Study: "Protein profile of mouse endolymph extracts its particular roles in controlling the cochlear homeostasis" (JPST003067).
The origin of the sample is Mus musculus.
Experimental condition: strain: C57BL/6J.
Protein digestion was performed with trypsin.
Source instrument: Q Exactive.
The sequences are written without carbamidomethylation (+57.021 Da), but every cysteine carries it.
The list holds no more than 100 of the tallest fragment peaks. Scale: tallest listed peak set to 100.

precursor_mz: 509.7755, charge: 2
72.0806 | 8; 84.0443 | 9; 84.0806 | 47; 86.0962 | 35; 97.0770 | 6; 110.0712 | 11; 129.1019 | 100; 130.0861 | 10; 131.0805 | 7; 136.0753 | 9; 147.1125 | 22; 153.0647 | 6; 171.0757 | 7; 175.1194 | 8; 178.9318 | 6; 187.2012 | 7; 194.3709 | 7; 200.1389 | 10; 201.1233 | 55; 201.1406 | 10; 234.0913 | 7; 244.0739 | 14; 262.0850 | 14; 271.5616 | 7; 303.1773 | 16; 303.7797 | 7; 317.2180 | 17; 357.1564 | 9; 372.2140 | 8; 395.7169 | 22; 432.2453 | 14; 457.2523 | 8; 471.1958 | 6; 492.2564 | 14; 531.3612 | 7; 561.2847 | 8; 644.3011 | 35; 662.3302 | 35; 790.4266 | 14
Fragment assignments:
mz,ion
147.1125,y1
317.2180,y3
432.2453,y4
561.2847,y5
662.3302,y6
790.4266,y7
395.7169,y7++
129.1019,y1-H2O
130.0861,y1-NH3
201.1233,a2
84.0443,imm(E-H2O)
84.0806,imm(K-NH3)
86.0962,imm(L/I)
Candidate: DIKTEN(deam)GLK (near certain)
Chemical formula: C43H75N11O17 | Mass error: +2.2 ppm | Matched intensity: 61% | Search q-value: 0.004 | Measured neutral mass: 1017.536 Da | Order not fixed by the main ion series: D1-I2, G7-L8